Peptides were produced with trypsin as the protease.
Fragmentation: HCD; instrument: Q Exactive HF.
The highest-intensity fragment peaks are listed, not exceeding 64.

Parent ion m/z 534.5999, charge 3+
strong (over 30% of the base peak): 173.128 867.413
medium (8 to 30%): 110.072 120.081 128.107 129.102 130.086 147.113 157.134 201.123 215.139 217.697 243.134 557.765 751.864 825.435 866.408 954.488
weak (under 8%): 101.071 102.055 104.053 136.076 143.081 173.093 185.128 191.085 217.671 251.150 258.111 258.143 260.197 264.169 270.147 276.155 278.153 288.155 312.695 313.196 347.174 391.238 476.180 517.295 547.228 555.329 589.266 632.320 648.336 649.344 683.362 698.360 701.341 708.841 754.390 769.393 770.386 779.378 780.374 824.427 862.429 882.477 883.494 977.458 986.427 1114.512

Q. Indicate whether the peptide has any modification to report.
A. Nope.

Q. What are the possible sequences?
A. VTSSLHDMVDQLEK (prob. 0.99)

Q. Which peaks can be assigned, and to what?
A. 101.071 is imm(Q), 102.055 is imm(E), 104.053 is imm(M), 110.072 is imm(H), 129.102 is y1-H2O, 130.086 is y1-NH3, 147.113 is y1, 173.128 is a2, 201.123 is b2, 215.139 is int(LE-CO), 243.134 is int(LE), 251.150 is int(LH), 258.143 is y2-H2O, 270.147 is b3-H2O, 276.155 is y2, 288.155 is b3, 517.295 is y4, 557.765 is y9^2+, 632.320 is y5, 701.341 is y12^2+, 751.864 is y13^2+, 862.429 is y7, 977.458 is y8, 1114.512 is y9
Apparently also in the isolation window: SISMEQLMK, charge 2, m/z 533.77; its peaks: 278.153 is y2, 391.238 is y3, 648.336 is y5, 779.378 is y6, 866.408 is y7